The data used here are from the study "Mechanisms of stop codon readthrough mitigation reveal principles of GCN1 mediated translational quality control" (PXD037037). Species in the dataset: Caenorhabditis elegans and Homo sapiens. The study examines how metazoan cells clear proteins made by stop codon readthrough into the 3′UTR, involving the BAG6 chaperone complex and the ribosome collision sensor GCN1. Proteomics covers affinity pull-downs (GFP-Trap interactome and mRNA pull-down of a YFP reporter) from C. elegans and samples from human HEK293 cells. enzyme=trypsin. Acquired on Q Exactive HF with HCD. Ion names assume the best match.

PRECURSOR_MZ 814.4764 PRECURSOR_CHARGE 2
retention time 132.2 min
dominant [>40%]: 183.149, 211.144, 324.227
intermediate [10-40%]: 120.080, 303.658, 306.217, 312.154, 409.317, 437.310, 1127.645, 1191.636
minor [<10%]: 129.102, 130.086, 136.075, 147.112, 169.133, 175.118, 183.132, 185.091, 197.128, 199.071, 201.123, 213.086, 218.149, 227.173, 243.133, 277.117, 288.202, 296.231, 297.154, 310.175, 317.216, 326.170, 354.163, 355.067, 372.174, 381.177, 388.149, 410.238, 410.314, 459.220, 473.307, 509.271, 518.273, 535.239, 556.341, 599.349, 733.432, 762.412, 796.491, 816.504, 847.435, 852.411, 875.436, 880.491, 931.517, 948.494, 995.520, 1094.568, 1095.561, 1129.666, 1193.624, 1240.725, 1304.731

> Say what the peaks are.
* 147.11 = y1 +K
* 218.15 = y2 +A
* 317.22 = y3 +V
* 473.31 = y5 +GV
* 733.43 = y7 +LM(+15.99)
* 880.49 = y8 +F
* 995.52 = y9 +D
* 1191.64 = y11 +PV
* 1304.73 = y12 +L
* 211.14 = b2 +LP
* 324.23 = b3 +L
* 437.31 = b4 +L
* 129.10 = y1-H2O
* 130.09 = y1-NH3
* 201.12 = y2-NH3
* 556.34 = y6-CH4SO
* 931.52 = y9-CH4SO
* 1127.65 = y11-CH4SO
* 1240.73 = y12-CH4SO
* 306.22 = b3-H2O
* 183.15 = a2
* 296.23 = a3
* 409.32 = a4
* 169.13 = internal PV-CO
* 197.13 = internal PV
* 227.17 = internal LL
* 312.15 = internal PVD
* 459.22 = internal PVDF
* 120.08 = Imm-F

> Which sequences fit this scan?
LPLLPVDFLM(+15.99)GVVAK
Est. probability: 99%

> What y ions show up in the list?
y1, y2, y3, y5, y7, y8, y9, y11 and y12.

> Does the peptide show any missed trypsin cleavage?
The peptide contains none.